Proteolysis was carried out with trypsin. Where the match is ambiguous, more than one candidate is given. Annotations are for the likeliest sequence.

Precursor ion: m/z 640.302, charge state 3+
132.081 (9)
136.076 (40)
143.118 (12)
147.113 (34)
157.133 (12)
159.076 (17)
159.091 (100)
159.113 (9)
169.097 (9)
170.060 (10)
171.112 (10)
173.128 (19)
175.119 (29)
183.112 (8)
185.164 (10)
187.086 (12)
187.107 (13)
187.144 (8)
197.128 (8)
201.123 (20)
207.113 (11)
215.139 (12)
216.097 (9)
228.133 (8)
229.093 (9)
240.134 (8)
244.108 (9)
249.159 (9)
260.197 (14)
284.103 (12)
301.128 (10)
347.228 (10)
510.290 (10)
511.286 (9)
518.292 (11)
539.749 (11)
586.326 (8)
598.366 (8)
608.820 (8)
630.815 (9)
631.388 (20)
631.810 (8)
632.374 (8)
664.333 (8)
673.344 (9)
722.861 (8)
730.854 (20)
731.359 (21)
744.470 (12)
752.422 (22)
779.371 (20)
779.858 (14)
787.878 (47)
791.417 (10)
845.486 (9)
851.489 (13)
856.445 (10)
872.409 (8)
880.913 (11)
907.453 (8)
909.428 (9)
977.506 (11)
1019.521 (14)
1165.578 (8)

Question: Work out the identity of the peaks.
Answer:
  147.113 y1 +K
  260.197 y2 +L
  347.228 y3 +S
  510.290 y4 +Y
  752.422 y6 +IE
  851.489 y7 +V
  608.820 y10++ +NNH
  673.344 y11++ +E
  730.854 y12++ +D
  787.878 y13++ +N
  880.913 y14++ +W
  909.428 y15++ +G
  159.076 b2 +TG
  664.333 y11-H2O++
  779.371 y13-NH3++
  872.409 y14-NH3++
  173.128 int. SL-CO
  183.112 int. SL-H2O
  201.123 int. SL
  229.093 int. NN
  244.108 int. GW
  301.128 int. WN
  136.076 immonium Y
  159.091 immonium W
  731.359 y12++ isotope

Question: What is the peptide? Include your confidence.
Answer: TGWNDENNHVIEYSLK (prob. 0.99)

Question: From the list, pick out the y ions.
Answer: y1, y2, y3, y4, y6, y7, y10, y11, y12, y13, y14 and y15.

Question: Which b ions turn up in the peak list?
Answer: b2.

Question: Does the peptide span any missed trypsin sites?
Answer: It has none.